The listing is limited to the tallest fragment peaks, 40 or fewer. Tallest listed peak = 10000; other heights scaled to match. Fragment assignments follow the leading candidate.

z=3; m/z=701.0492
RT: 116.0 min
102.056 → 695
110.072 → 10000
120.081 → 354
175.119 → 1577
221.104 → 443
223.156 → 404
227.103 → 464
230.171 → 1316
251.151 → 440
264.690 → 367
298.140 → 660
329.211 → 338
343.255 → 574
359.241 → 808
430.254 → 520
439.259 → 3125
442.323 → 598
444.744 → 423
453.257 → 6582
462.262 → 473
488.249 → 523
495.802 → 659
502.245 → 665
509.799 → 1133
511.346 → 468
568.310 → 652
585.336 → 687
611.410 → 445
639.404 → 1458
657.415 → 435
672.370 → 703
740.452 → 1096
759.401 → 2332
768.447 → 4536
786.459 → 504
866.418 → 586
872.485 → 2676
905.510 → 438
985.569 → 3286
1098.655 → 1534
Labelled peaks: 110.072 H immonium, 453.257 b6-98^2, 768.447 b5-98, 985.569 y9, 872.485 y8, 759.401 y7, 175.119 y1, 1098.655 y10, 639.404 b4-98, 230.171 tag ion, 509.799 b7-98^2, 359.241 y3, 672.370 y6, 102.056 E immonium, 585.336 y5, 502.245 b6^2, 298.140 internal-PEA, 568.310 y5-17, 442.323 b2, 866.418 b5, 343.255 b1, 511.346 b3-98, 227.103 internal-PE, 251.151 internal-HL, 905.510 b6-98, 223.156 internal-HL-28
Possible sequences: {"[+229.1629]-LVS[+79.9663]QEHLLLSSPEALR": "near certain, 99%"}
Calculated mass: 2100.1183 Da
Matched intensity: 82%
Backbone bonds with an ion: 11 of 15
Protein: Protein shisa-7 (Shisa7, Q8C3Q5)
Protein positions: 428-443
Organism: Mus musculus
Precursor neutral mass: 2100.126 Da
Residues whose order the peaks leave open: S3-E5, P12-E13, A14-L15

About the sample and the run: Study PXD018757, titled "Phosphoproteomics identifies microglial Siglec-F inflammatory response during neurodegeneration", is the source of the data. Sample species: Mus musculus. Sample conditions: method: TMT labelled, phosphopeptide enrichment, LC-MS/MS. Protein cleavage by trypsin. For these spectra the fragmentation method was HCD.